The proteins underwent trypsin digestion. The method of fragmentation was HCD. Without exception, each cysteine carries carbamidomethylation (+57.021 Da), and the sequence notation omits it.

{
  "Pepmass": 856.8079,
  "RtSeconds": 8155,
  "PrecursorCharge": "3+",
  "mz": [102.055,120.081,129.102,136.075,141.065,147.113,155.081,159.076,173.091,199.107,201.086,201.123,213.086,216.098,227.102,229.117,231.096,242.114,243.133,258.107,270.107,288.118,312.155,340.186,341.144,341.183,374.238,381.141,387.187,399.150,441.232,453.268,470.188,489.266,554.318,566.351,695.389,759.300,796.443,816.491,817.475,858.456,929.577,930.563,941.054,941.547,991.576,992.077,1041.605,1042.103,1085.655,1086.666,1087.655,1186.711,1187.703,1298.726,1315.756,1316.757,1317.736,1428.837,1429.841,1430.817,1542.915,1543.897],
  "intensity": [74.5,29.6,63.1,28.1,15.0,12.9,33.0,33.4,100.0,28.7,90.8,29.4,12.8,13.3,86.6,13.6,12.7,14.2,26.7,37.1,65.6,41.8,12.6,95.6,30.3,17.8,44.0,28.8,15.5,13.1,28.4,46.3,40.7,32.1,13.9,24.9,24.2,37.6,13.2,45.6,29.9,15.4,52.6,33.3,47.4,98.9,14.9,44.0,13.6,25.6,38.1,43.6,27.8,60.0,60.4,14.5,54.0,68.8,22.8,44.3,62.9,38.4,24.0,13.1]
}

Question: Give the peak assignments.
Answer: 147.11 is y1 +K; 374.24 is y4 +AGV; 816.49 is y8; 929.58 is y9 +I; 1085.66 is y11 +GV; 1186.71 is y12 +T; 1315.76 is y13 +E; 1428.84 is y14 +L; 941.05 is y18²⁺; 991.58 is y19²⁺ +T; 201.09 is b2 +AE; 258.11 is b3 +G; 129.10 is y1-H2O; 1298.73 is y13-NH3; 341.14 is b4-H2O; 470.19 is b5-H2O; 173.09 is a2; 270.11 is internal EGT-H2O; 288.12 is internal EGT; 340.19 is internal PEL; 387.19 is internal GTEV; 441.23 is internal TPEL; 453.27 is internal PELL; 566.35 is internal PELLL; 102.06 is imm. E; 1086.67 is y11 13C; 1316.76 is y13 13C; 1429.84 is y14 13C

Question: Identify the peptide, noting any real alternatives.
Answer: AEGTEVTPELLLETGVISKLNAGVK 0.99

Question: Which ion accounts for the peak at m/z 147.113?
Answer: At m/z 147.113: y1, corresponding to the last residue (K), charge 1+.

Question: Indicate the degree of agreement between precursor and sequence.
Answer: The m/z calculates to 856.8092, so the error is -1.5 ppm.

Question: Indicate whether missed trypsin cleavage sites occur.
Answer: Cleavage was missed after K19, for a total of 1.